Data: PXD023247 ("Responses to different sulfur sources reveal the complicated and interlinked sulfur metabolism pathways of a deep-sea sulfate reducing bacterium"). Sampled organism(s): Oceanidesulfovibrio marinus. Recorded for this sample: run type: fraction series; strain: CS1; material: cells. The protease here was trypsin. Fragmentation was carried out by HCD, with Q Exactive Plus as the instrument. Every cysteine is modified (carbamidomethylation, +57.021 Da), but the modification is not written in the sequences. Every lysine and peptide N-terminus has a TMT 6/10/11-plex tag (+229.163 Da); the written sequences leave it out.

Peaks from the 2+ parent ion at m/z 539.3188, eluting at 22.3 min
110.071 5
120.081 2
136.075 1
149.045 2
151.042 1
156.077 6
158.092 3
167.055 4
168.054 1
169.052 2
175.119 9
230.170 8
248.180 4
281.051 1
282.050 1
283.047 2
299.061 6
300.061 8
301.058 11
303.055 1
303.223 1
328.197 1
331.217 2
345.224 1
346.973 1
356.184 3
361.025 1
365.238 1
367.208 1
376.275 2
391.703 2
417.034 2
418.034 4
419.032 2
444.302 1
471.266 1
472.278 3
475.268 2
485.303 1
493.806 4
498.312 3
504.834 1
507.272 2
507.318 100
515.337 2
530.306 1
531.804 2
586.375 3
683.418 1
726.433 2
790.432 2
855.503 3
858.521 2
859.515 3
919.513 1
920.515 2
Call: TLAAM(+15.99)GLR [90%]
Molecular formula: C43[13C]4H85N12[15N]O13S
Precursor mass error: +1.4 ppm
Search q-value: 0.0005
Protein: 50S ribosomal protein L30 (rpmD, A0A6P1ZDA6)
Location: 20-27
Taxon: Oceanidesulfovibrio marinus
Measured neutral mass: 1076.623 Da
Stretches of unproven order: none
Ion assignments:
y1 +R 175.119
y3 +GL 345.224
b1 +T 331.217
b2 +L 444.302
b3 +A 515.337
b4 +A 586.375
b6 +M(+15.99)G 790.432
y1-NH3 158.092
y3-NH3 328.197
y7-CH4SO 683.418
b6-CH4SO 726.433
a1 303.223
precursor-CH4SO²⁺ 507.318
precursor-H2O²⁺ 530.306
tag ion 230.170